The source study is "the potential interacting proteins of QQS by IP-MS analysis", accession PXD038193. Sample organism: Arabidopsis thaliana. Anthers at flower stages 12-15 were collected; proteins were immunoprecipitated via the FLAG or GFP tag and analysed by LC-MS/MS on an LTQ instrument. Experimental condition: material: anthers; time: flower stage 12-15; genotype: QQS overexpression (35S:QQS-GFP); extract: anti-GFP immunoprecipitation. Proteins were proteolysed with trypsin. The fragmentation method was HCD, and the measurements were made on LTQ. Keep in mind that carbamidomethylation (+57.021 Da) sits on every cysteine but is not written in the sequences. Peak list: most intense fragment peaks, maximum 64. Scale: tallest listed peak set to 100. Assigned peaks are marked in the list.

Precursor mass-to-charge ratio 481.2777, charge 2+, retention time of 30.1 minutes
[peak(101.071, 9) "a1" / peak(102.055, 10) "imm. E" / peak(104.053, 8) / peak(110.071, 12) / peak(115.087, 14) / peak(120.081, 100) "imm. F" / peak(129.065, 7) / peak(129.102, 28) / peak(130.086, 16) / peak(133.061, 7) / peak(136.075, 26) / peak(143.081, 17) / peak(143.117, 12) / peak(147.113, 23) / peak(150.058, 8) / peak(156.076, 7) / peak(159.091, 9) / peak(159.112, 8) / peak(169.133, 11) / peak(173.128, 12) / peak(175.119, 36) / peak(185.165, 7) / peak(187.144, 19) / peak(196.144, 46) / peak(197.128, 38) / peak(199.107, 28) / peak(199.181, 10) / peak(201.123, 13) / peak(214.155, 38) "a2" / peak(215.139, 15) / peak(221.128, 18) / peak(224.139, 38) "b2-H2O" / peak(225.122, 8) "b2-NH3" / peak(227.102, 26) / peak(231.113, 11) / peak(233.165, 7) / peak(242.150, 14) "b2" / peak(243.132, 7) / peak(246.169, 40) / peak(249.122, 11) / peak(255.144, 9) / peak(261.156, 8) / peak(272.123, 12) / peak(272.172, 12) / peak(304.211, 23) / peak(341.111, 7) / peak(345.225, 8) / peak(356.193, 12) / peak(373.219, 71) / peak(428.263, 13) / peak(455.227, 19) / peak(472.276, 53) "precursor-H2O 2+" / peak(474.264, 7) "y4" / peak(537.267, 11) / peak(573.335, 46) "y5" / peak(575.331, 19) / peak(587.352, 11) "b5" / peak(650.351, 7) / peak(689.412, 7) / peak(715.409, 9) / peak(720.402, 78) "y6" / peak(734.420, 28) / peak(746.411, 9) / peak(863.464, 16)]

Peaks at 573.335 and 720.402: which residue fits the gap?
The residue mass of phenylalanine (F) is 147.068, which matches the gap of 147.067.

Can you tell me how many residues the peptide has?
Residues: 8.

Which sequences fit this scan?
QLFVVARE - 95%

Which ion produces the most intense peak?
You are looking at imm. F at m/z 120.081, which corresponds to the immonium ion of phenylalanine.

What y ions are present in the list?
y4, y5 and y6.

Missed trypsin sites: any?
Uncut after R7; total 1.